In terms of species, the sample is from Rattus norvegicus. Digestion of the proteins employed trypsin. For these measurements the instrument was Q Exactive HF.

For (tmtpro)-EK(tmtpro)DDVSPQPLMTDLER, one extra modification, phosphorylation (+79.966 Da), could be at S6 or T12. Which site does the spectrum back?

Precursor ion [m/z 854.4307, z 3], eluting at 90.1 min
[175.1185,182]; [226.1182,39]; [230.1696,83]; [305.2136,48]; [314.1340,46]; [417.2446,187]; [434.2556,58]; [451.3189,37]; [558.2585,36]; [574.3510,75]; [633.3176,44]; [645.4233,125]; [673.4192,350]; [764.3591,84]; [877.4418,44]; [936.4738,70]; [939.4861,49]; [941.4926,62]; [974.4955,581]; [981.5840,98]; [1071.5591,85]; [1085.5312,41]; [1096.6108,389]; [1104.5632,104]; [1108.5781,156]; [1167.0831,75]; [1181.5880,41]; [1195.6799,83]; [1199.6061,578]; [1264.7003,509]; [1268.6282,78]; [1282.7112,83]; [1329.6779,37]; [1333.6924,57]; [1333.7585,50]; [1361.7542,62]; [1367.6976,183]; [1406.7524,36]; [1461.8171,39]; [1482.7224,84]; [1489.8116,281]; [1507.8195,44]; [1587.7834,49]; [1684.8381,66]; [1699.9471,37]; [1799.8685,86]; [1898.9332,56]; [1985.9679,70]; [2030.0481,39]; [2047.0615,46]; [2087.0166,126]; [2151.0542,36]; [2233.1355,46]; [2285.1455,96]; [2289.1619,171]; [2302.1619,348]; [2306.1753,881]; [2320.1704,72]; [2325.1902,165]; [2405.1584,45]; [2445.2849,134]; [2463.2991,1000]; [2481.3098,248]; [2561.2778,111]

Looking at y6 at 764.3591, y8 at 974.4955 and y10 at 1199.6061, the match is with S6, not with T12. The modification sits at S6, so the peptide is (tmtpro)-EK(tmtpro)DDVS(ph)PQPLMTDLER.

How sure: 99%
Ion assignments:
175.12 → y1
417.24 → y3
633.32 → y5
764.36 → y6
877.44 → y7
974.50 → y8
1199.61 → y10
434.26 → b1
981.58 → b3
1096.61 → b4
1195.68 → b5
1587.78 → b8
1684.84 → b9
1085.53 → y9-17
1181.59 → y10-18
1268.63 → y11-98
1367.70 → y12-98
1482.72 → y13-98
1264.70 → b6-98
1361.75 → b7-98
1489.81 → b8-98
1699.95 → b10-98
2047.06 → b13-98
2561.28 → precursor
226.12 → int PQ
558.26 → int PLMTD
305.21 → intact tag